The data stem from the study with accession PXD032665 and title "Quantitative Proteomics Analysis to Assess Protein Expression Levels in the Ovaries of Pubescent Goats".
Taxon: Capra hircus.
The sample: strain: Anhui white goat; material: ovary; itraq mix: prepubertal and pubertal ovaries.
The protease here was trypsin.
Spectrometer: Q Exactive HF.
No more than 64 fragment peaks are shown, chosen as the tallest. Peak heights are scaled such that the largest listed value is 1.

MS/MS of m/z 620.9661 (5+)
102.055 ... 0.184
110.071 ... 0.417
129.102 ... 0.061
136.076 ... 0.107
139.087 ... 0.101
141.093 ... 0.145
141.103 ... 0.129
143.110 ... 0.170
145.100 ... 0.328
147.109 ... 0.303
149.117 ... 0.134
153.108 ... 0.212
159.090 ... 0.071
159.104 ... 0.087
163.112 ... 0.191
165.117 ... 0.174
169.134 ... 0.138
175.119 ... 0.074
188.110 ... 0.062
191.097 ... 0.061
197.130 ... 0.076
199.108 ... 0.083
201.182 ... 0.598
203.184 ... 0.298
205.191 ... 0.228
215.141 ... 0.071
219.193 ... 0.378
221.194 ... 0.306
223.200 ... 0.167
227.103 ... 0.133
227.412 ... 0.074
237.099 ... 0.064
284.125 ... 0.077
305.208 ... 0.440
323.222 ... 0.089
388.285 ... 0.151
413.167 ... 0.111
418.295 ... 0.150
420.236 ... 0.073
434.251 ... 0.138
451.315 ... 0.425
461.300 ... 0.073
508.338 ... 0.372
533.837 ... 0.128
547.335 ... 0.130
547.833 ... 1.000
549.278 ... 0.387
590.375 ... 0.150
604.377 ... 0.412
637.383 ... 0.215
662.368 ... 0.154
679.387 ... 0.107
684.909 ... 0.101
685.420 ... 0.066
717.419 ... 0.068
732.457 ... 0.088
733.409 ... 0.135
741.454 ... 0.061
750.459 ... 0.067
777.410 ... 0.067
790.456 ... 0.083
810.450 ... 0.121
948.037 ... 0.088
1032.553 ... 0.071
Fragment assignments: 451.315 y1 +K[iTRAQ8plex] | 508.338 y2 +G | 637.383 y3 +E | 750.459 y4 +I | 684.909 y7²⁺ +GK[iTRAQ8plex]E | 741.454 y8²⁺ +L | 434.251 b1 +[iTRAQ8plex]-E | 549.278 b2 +D | 662.368 b3 +L | 547.833 b4²⁺ +K[iTRAQ8plex] | 604.377 b5²⁺ +L | 717.419 b7²⁺ +PE | 810.450 b9²⁺ +GE | 732.457 y4-H2O | 102.055 immonium E | 305.208 intact tag
Best hit: [iTRAQ8plex]-EDLK[iTRAQ8plex]LPEGELGK[iTRAQ8plex]EIEGK[iTRAQ8plex]
Confidence: 99%
Modifications: an iTRAQ 8-plex tag on the N-terminus, an iTRAQ 8-plex tag on K4, an iTRAQ 8-plex tag on K12 and an iTRAQ 8-plex tag on K17; Molecular formula: C110[13C]28H234N32[15N]4O42; Bond coverage: 12 of 16; Organism: Capra hircus; Residues whose order the peaks leave open: P6-E7, G8-E9, G11-E13